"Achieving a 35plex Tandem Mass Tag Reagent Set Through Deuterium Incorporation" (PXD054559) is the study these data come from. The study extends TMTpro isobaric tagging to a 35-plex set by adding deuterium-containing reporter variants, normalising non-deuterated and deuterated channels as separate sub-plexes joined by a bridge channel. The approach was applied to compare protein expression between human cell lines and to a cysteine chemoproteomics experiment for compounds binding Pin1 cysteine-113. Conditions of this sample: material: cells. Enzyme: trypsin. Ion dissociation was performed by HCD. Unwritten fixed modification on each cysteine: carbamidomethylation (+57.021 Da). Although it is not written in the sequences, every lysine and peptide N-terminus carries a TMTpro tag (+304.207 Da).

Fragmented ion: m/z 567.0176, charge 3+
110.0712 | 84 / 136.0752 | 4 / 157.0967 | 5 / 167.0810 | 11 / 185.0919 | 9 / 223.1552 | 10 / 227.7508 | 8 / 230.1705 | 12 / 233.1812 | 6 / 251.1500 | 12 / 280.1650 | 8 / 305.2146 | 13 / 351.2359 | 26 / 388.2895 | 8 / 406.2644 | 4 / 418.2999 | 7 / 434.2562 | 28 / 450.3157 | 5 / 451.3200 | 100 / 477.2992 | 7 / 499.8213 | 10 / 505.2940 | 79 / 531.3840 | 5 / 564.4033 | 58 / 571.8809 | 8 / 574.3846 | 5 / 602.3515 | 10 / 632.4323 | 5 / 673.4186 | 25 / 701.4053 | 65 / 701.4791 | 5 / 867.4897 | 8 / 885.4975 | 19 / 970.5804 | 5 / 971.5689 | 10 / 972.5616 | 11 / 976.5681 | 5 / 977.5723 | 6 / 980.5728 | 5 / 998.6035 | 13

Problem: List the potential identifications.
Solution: EAPVPSLHLK
Certainty: secure

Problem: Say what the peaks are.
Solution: 451.32: y1; 110.07: imm(H); 505.29: b2; 701.41: b4; 564.40: y2; 434.26: b1; 351.24: y3²⁺; 673.42: a4; 885.50: b6; 305.21: tag ion; 251.15: internal LH; 167.08: internal PS-H2O; 223.16: internal LH-CO; 602.35: b3; 499.82: y6²⁺; 185.09: internal PS; 867.49: b6-H2O; 477.30: a2; 157.10: internal PS-CO; 980.57: b7-H2O; 406.26: a1

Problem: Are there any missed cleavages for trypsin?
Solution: No missed cleavages.